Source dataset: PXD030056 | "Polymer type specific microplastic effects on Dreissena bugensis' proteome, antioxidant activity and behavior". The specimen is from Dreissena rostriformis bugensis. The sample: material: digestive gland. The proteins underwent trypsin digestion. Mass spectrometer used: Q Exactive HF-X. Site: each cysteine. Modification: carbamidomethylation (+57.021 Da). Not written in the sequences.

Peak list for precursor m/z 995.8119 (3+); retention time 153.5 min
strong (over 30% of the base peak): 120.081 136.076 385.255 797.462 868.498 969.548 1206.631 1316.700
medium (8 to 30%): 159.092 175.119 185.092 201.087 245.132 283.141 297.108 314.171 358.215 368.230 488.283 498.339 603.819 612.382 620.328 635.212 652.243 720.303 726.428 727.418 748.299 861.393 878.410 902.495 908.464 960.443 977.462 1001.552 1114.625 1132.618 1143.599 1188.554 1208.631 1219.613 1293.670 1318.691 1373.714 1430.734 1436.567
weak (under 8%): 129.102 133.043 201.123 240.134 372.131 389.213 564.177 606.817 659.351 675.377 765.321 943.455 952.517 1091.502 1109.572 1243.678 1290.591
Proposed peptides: {"GFM(+15.99)DNALLVFTTDNGGPSYTAANNLPLR": "90%"}
Calculated mass: 2984.4338 Da; Intensity explained: 59%; Backbone bonds with an ion: 15 of 27; Protein: Sulfatase N-terminal domain-containing protein (DPMN_016123, A0A9D4N937); Measured neutral mass: 2984.414 Da
Fragment assignments: imm(F) 120.081; imm(Y) 136.076; y1 175.119; internal PS 185.092; y3-17 368.230; y3 385.255; y4 498.339; b5-17 564.177; y5 612.382; b6-17 635.212; b6 652.243; y6 726.428; b7-17 748.299; b7 765.321; y7 797.462; y8 868.498; b8 878.410; y9-17 952.517; b9-17 960.443; y9 969.548; y10 1132.618; y12 1316.700; y13 1373.714; y14 1430.734